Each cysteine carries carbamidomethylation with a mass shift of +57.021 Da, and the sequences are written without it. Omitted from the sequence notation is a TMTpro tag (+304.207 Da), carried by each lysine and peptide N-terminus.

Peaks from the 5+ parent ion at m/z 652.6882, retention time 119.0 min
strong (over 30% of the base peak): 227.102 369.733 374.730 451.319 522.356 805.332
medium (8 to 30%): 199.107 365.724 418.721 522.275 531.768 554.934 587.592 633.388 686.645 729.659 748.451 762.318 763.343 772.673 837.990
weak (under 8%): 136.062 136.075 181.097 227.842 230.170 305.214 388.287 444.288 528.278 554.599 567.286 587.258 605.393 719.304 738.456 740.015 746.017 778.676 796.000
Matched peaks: 369.733 b4-98(2+), 522.356 y2, 451.319 y1, 374.730 y4(2+), 227.102 internal-PE, 199.107 internal-PE-28, 418.721 b4(2+), 365.724 y4-18(2+), 633.388 y3-18, 531.768 b6(2+), 748.451 y4, 837.990 b17(3+), 305.214 intact tag, 567.286 b7(2+), 738.456 b4-98
Ranking:
#1 RPPT[+79.9663]PEAQS[+79.9663]EEERS[+79.9663]DEEPEAK (prob. 90%)
Modifications: phosphorylation on T4, phosphorylation on S9 and phosphorylation on S14
Calculated mass: 3258.4017 Da
Explained intensity: 64%
Bonds covered: 6 of 20
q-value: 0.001
Source protein: PAXIP1-associated glutamate-rich protein 1 (PAGR1, Q9BTK6)
Protein positions: 135-155
Residues whose order the peaks leave open: R1-T4, P5-E6, Q8-E17, P18-E19

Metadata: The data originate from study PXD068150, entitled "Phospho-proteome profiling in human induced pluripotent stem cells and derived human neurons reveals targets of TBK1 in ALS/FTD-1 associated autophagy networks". The analysed material came from Homo sapiens. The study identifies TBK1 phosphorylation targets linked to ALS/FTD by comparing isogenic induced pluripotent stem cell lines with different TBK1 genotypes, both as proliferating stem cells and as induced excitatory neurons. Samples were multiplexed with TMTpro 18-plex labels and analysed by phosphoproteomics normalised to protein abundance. Experimental condition: method: TMTpro 18-plex, Orbitrap HCD MS2. The proteins underwent trypsin digestion. Fragment ions were generated by HCD.